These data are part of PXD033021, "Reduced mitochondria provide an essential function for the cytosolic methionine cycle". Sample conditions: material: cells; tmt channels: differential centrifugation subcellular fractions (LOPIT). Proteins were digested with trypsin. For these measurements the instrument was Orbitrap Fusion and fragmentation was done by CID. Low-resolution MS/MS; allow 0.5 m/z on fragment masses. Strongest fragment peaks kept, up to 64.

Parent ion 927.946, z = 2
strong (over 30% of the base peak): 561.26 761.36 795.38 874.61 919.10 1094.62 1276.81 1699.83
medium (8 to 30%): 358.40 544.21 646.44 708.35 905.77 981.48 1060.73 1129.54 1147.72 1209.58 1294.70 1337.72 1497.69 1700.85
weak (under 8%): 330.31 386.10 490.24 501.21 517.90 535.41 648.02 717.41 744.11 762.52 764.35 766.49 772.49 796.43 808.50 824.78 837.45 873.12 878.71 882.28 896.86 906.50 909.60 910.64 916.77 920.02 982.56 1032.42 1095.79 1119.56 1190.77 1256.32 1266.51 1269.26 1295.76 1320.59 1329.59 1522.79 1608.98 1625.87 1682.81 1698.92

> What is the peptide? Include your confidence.
#1 [TMT6plex]-QC[Carbamidomethyl]QDIWSFPMTGR: 99%

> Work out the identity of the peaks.
561.26 [y5] | 708.35 [y6] | 795.38 [y7] | 981.48 [y8] | 1094.62 [y9] | 1209.58 [y10] | 1337.72 [y11] | 1497.69 [y12] | 358.40 [b1] | 646.44 [b3] | 761.36 [b4] | 874.61 [b5] | 1060.73 [b6] | 1147.72 [b7] | 1294.70 [b8] | 1522.79 [b10] | 544.21 [y5-NH3] | 1320.59 [y11-NH3] | 501.21 [b2-NH3] | 1129.54 [b7-H2O] | 1276.81 [b8-H2O] | 330.31 [a1] | 490.24 [a2] | 1119.56 [a7] | 919.10 [prec-H2O++] | 762.52 [b4 13C] | 796.43 [y7 13C] | 982.56 [y8 13C] | 1095.79 [y9 13C] | 1295.76 [b8 13C]

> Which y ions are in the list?
y5, y6, y7, y8, y9, y10, y11 and y12.